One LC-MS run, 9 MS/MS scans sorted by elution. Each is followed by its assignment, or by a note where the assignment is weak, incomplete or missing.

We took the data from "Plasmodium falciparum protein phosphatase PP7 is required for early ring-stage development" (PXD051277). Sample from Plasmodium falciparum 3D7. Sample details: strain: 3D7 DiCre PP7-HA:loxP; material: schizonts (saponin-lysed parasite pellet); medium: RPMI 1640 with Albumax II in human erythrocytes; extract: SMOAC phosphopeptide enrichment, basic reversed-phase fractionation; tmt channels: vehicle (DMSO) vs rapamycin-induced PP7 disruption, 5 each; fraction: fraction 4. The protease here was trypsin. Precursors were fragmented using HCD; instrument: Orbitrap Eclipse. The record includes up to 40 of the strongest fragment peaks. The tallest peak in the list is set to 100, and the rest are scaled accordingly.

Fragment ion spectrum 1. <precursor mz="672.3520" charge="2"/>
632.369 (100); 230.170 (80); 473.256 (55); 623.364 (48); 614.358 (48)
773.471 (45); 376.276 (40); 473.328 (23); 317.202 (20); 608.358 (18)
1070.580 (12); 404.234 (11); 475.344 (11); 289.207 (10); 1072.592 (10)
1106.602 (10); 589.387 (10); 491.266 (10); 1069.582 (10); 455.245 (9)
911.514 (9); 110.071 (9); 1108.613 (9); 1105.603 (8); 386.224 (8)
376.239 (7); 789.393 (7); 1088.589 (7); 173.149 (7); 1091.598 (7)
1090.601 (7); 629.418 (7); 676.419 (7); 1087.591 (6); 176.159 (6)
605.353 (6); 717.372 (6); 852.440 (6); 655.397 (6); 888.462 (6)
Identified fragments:
m/z 376.276: y1+ +K[+229.1629]
m/z 475.344: y2+ +V
m/z 589.387: y3+ +N
m/z 676.419: y4+ +S
m/z 773.471: y5+ +P
m/z 317.202: b1+ +[+229.1629]-S
m/z 404.234: b2+ +S
m/z 386.224: b2-H2O+
m/z 473.256: b3-H3PO4+
m/z 289.207: a1+
m/z 376.239: a2+
m/z 623.364: prec-H3PO4++
m/z 230.170: intact tag
Likeliest peptide: [+229.1629]-SSS[+79.9663]PSNVK[+229.1629]
P(correct): 0.98

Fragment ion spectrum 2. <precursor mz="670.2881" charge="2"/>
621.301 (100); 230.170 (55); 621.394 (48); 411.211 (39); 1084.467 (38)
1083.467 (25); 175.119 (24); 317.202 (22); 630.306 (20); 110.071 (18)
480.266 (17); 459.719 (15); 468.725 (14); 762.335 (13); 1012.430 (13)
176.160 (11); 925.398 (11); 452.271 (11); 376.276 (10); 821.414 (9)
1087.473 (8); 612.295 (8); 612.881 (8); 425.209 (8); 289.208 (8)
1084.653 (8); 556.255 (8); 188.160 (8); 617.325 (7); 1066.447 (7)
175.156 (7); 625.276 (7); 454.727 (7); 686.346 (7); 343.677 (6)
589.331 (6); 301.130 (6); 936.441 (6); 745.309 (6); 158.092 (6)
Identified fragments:
m/z 175.119: y1+ +R
m/z 556.255: y4+ +YSM
m/z 317.202: b1+ +[+229.1629]-S
m/z 480.266: b2+ +Y
m/z 617.325: b3+ +H
m/z 158.092: y1-NH3+
m/z 625.276: y5-H3PO4+
m/z 762.335: y6-H3PO4+
m/z 925.398: y7-H3PO4+
m/z 686.346: b4-H3PO4+
m/z 343.677: b4-H3PO4++
m/z 425.209: b5-H3PO4++
m/z 936.441: b6-H3PO4+
m/z 468.725: b6-H3PO4++
m/z 289.208: a1+
m/z 452.271: a2+
m/z 589.331: a3+
m/z 621.301: prec-H3PO4++
m/z 301.130: internal YH
m/z 110.071: H immonium
m/z 230.170: intact tag
Likeliest peptide: [+229.1629]-SYHS[+79.9663]YSMR
P(correct): 0.99

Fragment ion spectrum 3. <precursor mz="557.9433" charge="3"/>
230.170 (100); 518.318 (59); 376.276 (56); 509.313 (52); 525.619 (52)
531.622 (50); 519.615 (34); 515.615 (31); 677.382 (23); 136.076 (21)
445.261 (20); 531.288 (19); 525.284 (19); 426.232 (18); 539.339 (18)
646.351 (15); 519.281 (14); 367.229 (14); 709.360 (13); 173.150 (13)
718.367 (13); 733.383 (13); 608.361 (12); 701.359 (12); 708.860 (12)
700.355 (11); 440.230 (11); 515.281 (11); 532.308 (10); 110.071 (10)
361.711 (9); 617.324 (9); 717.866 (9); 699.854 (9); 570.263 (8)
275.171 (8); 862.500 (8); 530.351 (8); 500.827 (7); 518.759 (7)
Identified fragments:
m/z 376.276: y1+ +K[+229.1629]
m/z 539.339: y2+ +Y
m/z 275.171: b2++ +[+229.1629]-YR
m/z 440.230: b5++ +NSE
m/z 608.361: y3-H3PO4+
m/z 532.308: b2-NH3+
m/z 646.351: b3-NH3+
m/z 733.383: b4-NH3+
m/z 525.284: prec-H3PO4+++
m/z 136.076: Y immonium
m/z 230.170: intact tag
Likeliest peptide: [+229.1629]-YRNSESS[+79.9663]YK[+229.1629]
P(correct): 0.70
Next best: [+229.1629]-YRNSES[+79.9663]SYK[+229.1629], probability 0.30
Same sequence; the site is what is uncertain.

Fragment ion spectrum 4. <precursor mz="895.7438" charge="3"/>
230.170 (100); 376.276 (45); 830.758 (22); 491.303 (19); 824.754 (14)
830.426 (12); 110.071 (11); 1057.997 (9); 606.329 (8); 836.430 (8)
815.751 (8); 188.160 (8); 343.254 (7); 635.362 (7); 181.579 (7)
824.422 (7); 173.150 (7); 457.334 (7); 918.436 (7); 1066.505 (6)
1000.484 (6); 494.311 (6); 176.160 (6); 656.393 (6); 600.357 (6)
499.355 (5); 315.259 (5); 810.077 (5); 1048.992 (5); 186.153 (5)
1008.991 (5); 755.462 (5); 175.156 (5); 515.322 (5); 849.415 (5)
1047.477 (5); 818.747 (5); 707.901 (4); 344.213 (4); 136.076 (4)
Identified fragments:
m/z 376.276: y1+ +K[+229.1629]
m/z 491.303: y2+ +D
m/z 606.329: y3+ +D
m/z 849.415: y5+ +NE
m/z 343.254: b1+ +[+229.1629]-L
m/z 499.355: b2+ +R
m/z 515.322: b7++
m/z 918.436: y6-H3PO4+
m/z 1047.477: y7-H3PO4+
m/z 656.393: b4-NH3+
m/z 755.462: b5-NH3+
m/z 600.357: b9-H3PO4++
m/z 315.259: a1+
m/z 230.170: intact tag
Likeliest peptide: [+229.1629]-LRSSVTRTS[+79.9663]NEES[+79.9663]NEDDK[+229.1629]
P(correct): 0.70
Next best: [+229.1629]-LRSSVTRT[+79.9663]SNEES[+79.9663]NEDDK[+229.1629], probability 0.25
Same sequence; the site is what is uncertain.

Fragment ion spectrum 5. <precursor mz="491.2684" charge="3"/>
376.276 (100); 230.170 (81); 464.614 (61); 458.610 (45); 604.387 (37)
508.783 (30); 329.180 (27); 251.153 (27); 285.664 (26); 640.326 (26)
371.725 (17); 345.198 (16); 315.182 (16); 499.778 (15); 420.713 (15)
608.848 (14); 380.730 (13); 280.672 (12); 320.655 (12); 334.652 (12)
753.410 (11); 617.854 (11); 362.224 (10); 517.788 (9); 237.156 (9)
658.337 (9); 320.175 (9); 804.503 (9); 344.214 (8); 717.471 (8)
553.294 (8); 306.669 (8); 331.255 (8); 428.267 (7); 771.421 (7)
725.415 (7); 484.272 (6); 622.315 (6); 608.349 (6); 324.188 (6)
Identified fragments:
m/z 376.276: y1+ +K[+229.1629]
m/z 604.387: y3+ +ID
m/z 717.471: y4+ +L
m/z 804.503: y5+ +S
m/z 345.198: b1+ +[+229.1629]-D
m/z 251.153: b2++ +R
m/z 334.652: b3++ +S[+79.9663]
m/z 484.272: b2-NH3+
m/z 285.664: b3-H3PO4++
m/z 329.180: b4-H3PO4++
m/z 499.778: b7-H3PO4++
m/z 458.610: prec-H3PO4+++
m/z 230.170: intact tag
Likeliest peptide: [+229.1629]-DRS[+79.9663]SLIDK[+229.1629]
P(correct): 0.98

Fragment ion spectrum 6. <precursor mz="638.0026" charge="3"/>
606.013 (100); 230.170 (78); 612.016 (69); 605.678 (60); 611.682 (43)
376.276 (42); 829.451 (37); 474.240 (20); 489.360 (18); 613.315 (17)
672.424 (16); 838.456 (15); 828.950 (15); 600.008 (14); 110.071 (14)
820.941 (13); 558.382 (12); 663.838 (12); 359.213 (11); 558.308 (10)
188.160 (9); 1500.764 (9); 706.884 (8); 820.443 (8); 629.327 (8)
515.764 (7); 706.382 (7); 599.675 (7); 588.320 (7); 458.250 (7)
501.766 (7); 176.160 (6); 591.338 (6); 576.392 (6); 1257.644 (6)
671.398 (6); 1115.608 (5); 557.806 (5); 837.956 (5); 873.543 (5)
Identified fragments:
m/z 376.276: y1+ +K[+229.1629]
m/z 489.360: y2+ +L
m/z 359.213: b1+ +[+229.1629]-E
m/z 474.240: b2+ +D
m/z 558.382: y3-H3PO4+
m/z 672.424: y4-H3PO4+
m/z 613.315: b3-NH3+
m/z 230.170: intact tag
Likeliest peptide: [+229.1629]-EDRPNTSLNS[+79.9663]LK[+229.1629]
P(correct): 0.55
Next best: [+229.1629]-EDRPNTS[+79.9663]LNSLK[+229.1629], probability 0.25; [+229.1629]-EDRPNT[+79.9663]SLNSLK[+229.1629], probability 0.15
Same sequence; the site is what is uncertain.

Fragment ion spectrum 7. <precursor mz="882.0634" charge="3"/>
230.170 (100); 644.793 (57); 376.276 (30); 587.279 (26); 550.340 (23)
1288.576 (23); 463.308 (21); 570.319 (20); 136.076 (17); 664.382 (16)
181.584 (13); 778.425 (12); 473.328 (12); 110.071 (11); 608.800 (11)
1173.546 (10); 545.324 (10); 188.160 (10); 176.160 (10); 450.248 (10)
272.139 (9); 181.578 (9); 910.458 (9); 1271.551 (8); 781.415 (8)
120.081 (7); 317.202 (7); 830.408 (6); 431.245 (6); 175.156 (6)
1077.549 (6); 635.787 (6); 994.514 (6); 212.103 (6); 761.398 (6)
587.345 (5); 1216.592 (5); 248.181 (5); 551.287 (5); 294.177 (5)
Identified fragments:
m/z 376.276: y1+ +K[+229.1629]
m/z 463.308: y2+ +S
m/z 550.340: y3+ +S
m/z 664.382: y4+ +N
m/z 778.425: y5+ +N
m/z 317.202: b1+ +[+229.1629]-S
m/z 431.245: b2+ +N
m/z 587.345: b3+ +R
m/z 294.177: b3++
m/z 1173.546: b8+
m/z 587.279: b8++
m/z 1288.576: b9+ +D
m/z 644.793: b9++
m/z 761.398: y5-NH3+
m/z 994.514: y7-H3PO4+
m/z 570.319: b3-NH3+
m/z 781.415: b5-NH3+
m/z 910.458: b6-NH3+
m/z 1271.551: b9-NH3+
m/z 635.787: b9-H2O++
m/z 212.103: internal PN
m/z 120.081: F immonium
m/z 136.076: Y immonium
m/z 230.170: intact tag
Likeliest peptide: [+229.1629]-SNRPNEMDDYTS[+79.9663]FNNSSK[+229.1629]
P(correct): 0.85
Next best: [+229.1629]-SNRPNEMDDYT[+79.9663]SFNNSSK[+229.1629], probability 0.10
Same sequence; the site is what is uncertain.

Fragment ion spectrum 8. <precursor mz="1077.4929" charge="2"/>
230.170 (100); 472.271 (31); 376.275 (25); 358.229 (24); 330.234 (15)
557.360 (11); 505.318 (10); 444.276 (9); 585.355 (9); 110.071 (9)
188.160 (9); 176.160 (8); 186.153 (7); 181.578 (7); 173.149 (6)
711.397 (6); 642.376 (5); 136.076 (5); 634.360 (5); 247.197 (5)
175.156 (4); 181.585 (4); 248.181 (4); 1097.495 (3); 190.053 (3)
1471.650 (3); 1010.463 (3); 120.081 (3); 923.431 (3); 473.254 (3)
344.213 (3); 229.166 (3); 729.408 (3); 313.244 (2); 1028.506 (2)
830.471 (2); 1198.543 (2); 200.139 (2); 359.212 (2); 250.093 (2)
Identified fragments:
m/z 376.275: y1+ +K[+229.1629]
m/z 505.318: y2+ +E
m/z 634.360: y3+ +E
m/z 923.431: y5+ +C[+57.0215]E
m/z 1010.463: y6+ +S
m/z 1097.495: y7+ +S
m/z 1198.543: y8+ +T
m/z 358.229: b1+ +[+229.1629]-Q
m/z 472.271: b2+ +N
m/z 585.355: b3+ +I
m/z 642.376: b4+ +G
m/z 1471.650: y11-H3PO4+
m/z 711.397: b5-H3PO4+
m/z 330.234: a1+
m/z 444.276: a2+
m/z 557.360: a3+
m/z 1028.506: prec-H3PO4++
m/z 120.081: F immonium
m/z 230.170: intact tag
Likeliest peptide: [+229.1629]-QNIGS[+79.9663]FTSSC[+57.0215]EEEK[+229.1629]
P(correct): 0.75
Next best: [+229.1629]-QNIGSFT[+79.9663]SSC[+57.0215]EEEK[+229.1629], probability 0.20
Same sequence; the site is what is uncertain.

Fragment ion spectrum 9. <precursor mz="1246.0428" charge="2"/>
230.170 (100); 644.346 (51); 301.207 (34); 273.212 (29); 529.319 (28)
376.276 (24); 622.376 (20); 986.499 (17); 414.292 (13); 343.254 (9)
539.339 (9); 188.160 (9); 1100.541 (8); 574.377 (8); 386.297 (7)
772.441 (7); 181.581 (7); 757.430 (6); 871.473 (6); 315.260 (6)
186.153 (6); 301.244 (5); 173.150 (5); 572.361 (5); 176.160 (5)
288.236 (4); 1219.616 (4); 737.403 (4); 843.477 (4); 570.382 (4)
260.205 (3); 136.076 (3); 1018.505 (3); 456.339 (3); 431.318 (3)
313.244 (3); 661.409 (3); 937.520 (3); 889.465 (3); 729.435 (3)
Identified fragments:
m/z 376.276: y1+ +K[+229.1629]
m/z 539.339: y2+ +Y
m/z 301.207: b1+ +[+229.1629]-A
m/z 414.292: b2+ +I
m/z 529.319: b3+ +D
m/z 644.346: b4+ +D
m/z 757.430: b5+ +L
m/z 871.473: b6+ +N
m/z 986.499: b7+ +D
m/z 1100.541: b8+ +N
m/z 622.376: y3-CH4SO+
m/z 737.403: y4-CH4SO+
m/z 273.212: a1+
m/z 386.297: a2+
m/z 729.435: a5+
m/z 843.477: a6+
m/z 136.076: Y immonium
m/z 230.170: intact tag
Likeliest peptide: [+229.1629]-AIDDLNDNFES[+79.9663]M[+15.9949]DM[+15.9949]YK[+229.1629]
P(correct): 0.98